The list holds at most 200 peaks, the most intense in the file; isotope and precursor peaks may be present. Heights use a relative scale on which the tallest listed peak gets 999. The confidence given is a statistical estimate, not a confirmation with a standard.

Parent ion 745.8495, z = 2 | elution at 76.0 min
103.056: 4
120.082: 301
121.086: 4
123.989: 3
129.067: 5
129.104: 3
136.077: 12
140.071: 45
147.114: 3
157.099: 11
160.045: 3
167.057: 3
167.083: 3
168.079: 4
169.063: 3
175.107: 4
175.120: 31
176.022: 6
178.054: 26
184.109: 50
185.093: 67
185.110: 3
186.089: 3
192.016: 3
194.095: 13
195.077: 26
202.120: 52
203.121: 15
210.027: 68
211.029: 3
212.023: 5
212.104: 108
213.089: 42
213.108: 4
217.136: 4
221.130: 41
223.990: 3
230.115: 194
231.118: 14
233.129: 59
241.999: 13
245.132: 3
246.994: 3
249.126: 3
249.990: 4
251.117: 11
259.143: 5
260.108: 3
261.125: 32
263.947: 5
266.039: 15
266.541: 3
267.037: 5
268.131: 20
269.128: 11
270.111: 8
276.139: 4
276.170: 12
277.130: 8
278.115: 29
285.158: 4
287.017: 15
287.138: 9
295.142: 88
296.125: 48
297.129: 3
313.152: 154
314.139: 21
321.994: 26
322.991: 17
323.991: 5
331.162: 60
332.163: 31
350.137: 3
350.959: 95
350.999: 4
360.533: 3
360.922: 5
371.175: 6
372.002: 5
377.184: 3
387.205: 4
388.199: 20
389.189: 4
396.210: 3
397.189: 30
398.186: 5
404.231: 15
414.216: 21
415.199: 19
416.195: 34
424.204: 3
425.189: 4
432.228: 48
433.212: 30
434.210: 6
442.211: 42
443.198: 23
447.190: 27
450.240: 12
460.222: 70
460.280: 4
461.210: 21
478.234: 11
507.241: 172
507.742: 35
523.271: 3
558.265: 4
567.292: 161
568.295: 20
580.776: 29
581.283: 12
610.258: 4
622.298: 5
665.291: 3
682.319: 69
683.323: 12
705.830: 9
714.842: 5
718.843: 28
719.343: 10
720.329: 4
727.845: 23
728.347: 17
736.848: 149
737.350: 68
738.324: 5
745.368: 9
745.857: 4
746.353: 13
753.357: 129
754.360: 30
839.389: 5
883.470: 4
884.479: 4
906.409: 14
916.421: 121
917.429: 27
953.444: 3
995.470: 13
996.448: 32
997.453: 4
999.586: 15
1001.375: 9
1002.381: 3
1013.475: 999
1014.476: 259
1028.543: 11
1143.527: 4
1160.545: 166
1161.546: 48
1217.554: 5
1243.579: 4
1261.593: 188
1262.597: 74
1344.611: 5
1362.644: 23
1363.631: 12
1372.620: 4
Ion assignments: 175.120 -> y1 +R, 276.170 -> y2 +T, 404.231 -> y3 +Q, 567.292 -> y4 +Y, 682.319 -> y5 +D, 753.357 -> y6 +A, 377.184 -> y6++, 916.421 -> y7 +Y, 1013.475 -> y8 +P, 507.241 -> y8++, 1160.545 -> y9 +F, 580.776 -> y9++, 1261.593 -> y10 +T, 1362.644 -> y11 +T, 230.115 -> b2 +QT, 331.162 -> b3 +T, 478.234 -> b4 +F, 259.143 -> y2-NH3, 387.205 -> y3-NH3, 665.291 -> y5-NH3, 995.470 -> y8-H2O, 996.448 -> y8-NH3, 1143.527 -> y9-NH3, 1243.579 -> y10-H2O, 622.298 -> y10-H2O++, 212.104 -> b2-H2O, 213.089 -> b2-NH3, 313.152 -> b3-H2O, 314.139 -> b3-NH3, 460.222 -> b4-H2O, 461.210 -> b4-NH3, 558.265 -> b5-NH3, 906.409 -> b8-H2O, 202.120 -> a2, 450.240 -> a4, 736.848 -> p-H2O++, 745.857 -> p++, 217.136 -> int FP-CO, 221.130 -> int TF-CO, 233.129 -> int PY-CO, 245.132 -> int FP, 249.126 -> int TF, 261.125 -> int PY, 332.163 -> int PYA, 350.137 -> int YAD, 447.190 -> int PYAD, 610.258 -> int PYADY, 120.082 -> imm(F), 136.077 -> imm(Y), 121.086 -> imm(F) M+1, 203.121 -> a2 M+1, 213.108 -> b2-H2O M+1, 231.118 -> b2 M+1, 507.742 -> y8++ M+1, 568.295 -> y4 M+1, 581.283 -> y9++ M+1, 683.323 -> y5 M+1, 737.350 -> p-H2O++ M+1, 754.360 -> y6 M+1, 917.429 -> y7 M+1, 997.453 -> y8-NH3 M+1, 1014.476 -> y8 M+1, 1161.546 -> y9 M+1, 1262.597 -> y10 M+1
Peptide matches:
#1 QTTFPYADYQTR [99%]
Molecular formula: C67H95N17O22 | Monoisotopic mass: 1489.6838 Da | Precursor mass error: +0.5 ppm | Explained intensity: 76% | Observed mass: 1489.684 Da | Order not fixed by the main ion series: none

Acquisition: Peptides were produced with trypsin as the protease. Instrument = Q Exactive.